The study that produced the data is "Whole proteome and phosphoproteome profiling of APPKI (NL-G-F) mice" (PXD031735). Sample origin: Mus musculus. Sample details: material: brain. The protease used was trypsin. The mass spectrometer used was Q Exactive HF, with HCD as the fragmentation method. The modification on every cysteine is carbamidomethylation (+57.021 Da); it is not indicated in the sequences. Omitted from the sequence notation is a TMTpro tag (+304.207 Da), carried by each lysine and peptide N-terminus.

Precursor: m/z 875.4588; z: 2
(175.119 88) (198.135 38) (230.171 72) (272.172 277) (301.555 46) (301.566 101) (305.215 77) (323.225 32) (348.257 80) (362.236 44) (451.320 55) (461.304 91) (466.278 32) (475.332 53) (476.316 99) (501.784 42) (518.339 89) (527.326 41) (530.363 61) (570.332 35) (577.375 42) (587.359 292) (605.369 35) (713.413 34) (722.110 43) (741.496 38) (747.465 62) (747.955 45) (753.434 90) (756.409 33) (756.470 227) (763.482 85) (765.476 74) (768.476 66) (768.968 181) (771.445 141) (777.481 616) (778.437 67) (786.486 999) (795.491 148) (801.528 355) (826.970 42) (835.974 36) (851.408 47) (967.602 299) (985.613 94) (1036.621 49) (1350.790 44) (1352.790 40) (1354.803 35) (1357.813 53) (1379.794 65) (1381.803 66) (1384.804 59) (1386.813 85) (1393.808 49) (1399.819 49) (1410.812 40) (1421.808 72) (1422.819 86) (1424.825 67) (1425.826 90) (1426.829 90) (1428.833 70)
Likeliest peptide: GRS(+79.97)PS(+79.97)PKPR [99%]
Error: +2.6 ppm; Matched intensity: 23%; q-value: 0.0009; Taxon: Mus musculus; Neutral mass: 1748.903 Da
Peak assignments: 175.119 y1, 272.172 y2, 305.215 cleaved tag, 362.236 b1, 518.339 b2, 587.359 b3-H3PO4, 801.528 y4, 851.408 b5-H3PO4, 967.602 y6-H3PO4